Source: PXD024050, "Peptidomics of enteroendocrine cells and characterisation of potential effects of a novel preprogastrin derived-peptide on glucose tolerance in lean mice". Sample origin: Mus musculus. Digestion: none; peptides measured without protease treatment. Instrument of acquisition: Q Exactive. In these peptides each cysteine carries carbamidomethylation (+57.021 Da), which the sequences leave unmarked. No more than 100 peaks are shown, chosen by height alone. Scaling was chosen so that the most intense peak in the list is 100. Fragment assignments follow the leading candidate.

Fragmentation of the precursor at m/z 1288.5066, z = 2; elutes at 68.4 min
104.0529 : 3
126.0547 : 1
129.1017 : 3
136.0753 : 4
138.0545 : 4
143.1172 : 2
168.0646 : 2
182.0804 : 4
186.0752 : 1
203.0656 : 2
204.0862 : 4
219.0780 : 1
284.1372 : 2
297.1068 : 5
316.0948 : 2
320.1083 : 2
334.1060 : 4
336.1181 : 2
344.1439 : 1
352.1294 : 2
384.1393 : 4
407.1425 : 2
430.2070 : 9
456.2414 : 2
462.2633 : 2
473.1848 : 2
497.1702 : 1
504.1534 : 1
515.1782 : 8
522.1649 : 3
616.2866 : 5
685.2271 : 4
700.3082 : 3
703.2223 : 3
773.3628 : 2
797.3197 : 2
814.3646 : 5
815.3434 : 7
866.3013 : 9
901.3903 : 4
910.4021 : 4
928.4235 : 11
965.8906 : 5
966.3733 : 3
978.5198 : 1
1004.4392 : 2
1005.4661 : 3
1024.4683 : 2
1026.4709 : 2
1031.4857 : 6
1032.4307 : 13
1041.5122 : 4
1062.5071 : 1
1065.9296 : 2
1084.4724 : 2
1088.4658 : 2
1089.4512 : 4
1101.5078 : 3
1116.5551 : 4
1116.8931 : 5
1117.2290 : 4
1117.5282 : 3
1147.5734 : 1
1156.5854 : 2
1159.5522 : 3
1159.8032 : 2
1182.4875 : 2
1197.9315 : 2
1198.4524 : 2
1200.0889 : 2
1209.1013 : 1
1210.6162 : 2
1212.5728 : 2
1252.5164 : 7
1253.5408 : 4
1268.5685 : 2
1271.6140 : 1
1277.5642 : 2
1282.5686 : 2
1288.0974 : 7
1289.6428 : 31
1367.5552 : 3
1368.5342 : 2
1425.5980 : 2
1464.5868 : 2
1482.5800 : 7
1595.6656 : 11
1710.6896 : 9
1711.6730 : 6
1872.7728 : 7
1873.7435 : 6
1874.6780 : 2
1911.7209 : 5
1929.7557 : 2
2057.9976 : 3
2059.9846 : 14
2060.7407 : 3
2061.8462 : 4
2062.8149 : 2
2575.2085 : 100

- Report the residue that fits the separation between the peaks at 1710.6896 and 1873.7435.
  Taking the difference yields 163.0539, in agreement with tyrosine (Y), residue mass 163.0633.

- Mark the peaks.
  182.0804 is y_1+, 297.1068 is y_2+, 384.1393 is y_3+, 515.1782 is y_4+, 866.3013 is y_7+, 814.3646 is b_7+, 901.3903 is b_8+, 1032.4307 is b_9+, 1089.4512 is b_10+, 1252.5164 is b_11+, 1367.5552 is b_12+, 1482.5800 is b_13+, 1595.6656 is b_14+, 1710.6896 is b_15+, 1873.7435 is b_16+, 965.8906 is b_17++, 2061.8462 is b_18+, 497.1702 is y_4-H2O+, 685.2271 is y_6-H2O+, 1464.5868 is b_13-H2O+, 143.1172 is a_2+, 1004.4392 is a_9+, 316.0948 is internal-MSD-H2O, 320.1083 is internal-GMM, 334.1060 is internal-MSD, 336.1181 is internal-GYD, 344.1439 is internal-DDL, 352.1294 is internal-MGY, 407.1425 is internal-GMMS, 473.1848 is internal-LEDD, 104.0529 is imm. M, 136.0753 is imm. Y

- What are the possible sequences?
  GLEDDQRSMGYDDLDYGMMSDY (0.90)

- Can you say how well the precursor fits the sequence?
  That is an error of +6.3 ppm, since the calculated m/z is 1288.4985.

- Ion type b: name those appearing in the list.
  b7, b8, b9, b10, b11, b12, b13, b14, b15, b16, b17 and b18.

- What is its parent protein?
  Catenin delta-1 (Ctnnd1, P30999), residues 281 to 302 (shared; other genes: 2).